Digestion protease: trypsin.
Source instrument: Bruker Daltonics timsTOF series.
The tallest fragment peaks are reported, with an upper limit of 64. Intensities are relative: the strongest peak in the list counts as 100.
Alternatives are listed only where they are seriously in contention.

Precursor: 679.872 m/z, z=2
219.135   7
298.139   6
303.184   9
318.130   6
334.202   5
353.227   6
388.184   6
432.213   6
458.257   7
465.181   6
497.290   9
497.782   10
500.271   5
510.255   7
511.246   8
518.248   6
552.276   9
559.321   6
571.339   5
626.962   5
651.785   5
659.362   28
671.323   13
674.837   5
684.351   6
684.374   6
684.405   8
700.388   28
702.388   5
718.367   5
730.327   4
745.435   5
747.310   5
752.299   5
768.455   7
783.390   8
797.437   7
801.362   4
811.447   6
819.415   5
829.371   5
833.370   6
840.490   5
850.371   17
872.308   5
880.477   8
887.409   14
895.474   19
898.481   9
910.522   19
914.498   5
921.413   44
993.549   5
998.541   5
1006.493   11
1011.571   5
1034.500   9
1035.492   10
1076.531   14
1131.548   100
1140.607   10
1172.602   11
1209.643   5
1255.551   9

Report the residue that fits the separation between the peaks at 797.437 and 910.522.
Gap 113.085: leucine or isoleucine (L/I), residue mass 113.084.

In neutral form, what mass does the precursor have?
1357.729 Da = 2 × (m/z − 1.00728).

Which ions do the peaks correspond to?
y2 +SL = 219.135, y6 = 659.362, b4 = 458.257, b6 +EL = 700.388, b7 +P = 797.437, b8 +L = 910.522, b9 +T = 1011.571, b10 +E = 1140.607, b9-18 = 993.549, b9-18^2+ = 497.290, b9-17^2+ = 497.782, b11-18 = 1209.643, TES internal = 318.130, EKEL internal = 500.271

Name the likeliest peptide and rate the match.
LSEKELPLTESL
Reliability: 99%

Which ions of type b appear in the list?
b4, b6, b7, b8, b9 and b10.

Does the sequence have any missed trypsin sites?
1, C-terminal to K4.